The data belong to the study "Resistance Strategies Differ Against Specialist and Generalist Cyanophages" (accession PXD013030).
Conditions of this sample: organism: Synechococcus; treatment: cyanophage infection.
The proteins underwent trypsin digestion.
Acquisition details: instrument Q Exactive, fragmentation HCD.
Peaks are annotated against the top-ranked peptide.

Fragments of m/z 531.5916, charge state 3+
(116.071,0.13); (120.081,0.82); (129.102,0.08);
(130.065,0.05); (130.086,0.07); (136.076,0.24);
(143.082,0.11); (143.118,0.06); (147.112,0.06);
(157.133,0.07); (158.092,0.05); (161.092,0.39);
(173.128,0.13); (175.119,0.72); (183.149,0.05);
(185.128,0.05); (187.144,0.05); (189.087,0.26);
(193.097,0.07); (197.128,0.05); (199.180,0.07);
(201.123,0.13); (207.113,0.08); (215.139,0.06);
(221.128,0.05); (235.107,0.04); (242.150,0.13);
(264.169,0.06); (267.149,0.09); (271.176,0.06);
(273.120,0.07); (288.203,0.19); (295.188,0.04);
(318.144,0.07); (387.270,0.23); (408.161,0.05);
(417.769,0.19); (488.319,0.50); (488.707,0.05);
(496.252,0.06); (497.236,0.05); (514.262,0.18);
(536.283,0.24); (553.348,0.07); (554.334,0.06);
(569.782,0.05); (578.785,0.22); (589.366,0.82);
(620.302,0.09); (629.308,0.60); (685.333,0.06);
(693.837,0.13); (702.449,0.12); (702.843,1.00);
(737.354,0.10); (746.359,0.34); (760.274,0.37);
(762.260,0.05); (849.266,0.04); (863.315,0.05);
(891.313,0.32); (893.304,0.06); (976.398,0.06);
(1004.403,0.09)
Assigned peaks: y1 = 175.119, y2 = 288.203, y3 = 387.270, y4 = 488.319, y5 = 589.366, y5^2+ = 295.188, y6 = 702.449, y10^2+ = 578.785, y11^2+ = 629.308, y12^2+ = 702.843, y13^2+ = 746.359, b2 = 189.087, b7 = 760.274, b8 = 891.313, b9 = 1004.403, y1-NH3 = 158.092, y2-NH3 = 271.176, y10-H2O^2+ = 569.782, y11-H2O^2+ = 620.302, y12-H2O^2+ = 693.837, y13-H2O^2+ = 737.354, b3-H2O = 318.144, a2 = 161.092, a8 = 863.315, a9 = 976.398, TV-CO internal = 173.128, LT-CO internal = 187.144, LT-H2O internal = 197.128, TV internal = 201.123, SF-CO internal = 207.113, LT internal = 215.139, SF internal = 235.107, imm(F) = 120.081
First choice: TSFTGEDMLTTVLR + a sodium ion in place of a proton (+21.982 Da) (site open)
P(correct): 0.90
Competing matches: none close
Measured neutral mass: 1591.753 Da